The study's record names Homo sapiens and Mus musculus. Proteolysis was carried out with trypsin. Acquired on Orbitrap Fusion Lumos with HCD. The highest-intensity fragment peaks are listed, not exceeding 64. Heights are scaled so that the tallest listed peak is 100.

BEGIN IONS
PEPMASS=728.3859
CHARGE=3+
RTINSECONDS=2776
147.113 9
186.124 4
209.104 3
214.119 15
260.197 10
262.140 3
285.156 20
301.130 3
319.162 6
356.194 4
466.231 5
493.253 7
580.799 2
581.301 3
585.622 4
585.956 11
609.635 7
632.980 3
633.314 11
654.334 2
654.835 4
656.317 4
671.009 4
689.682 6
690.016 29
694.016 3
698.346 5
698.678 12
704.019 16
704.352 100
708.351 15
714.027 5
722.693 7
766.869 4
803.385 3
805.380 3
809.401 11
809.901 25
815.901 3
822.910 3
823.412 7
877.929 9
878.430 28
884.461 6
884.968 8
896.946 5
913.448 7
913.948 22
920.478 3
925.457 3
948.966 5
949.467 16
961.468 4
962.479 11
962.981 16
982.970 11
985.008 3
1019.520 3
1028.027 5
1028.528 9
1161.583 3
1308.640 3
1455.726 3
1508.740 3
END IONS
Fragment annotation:
mz,ion
147.113,y1 +K
260.197,y2 +L
1028.027,y17++
962.479,b16++
1019.520,y17-NH3++
962.981,b16++ isotope
1028.528,y17++ isotope
Best hit: KSEAPDYYEVIRFPIDLK (60%)
Observed mass: 2182.136 Da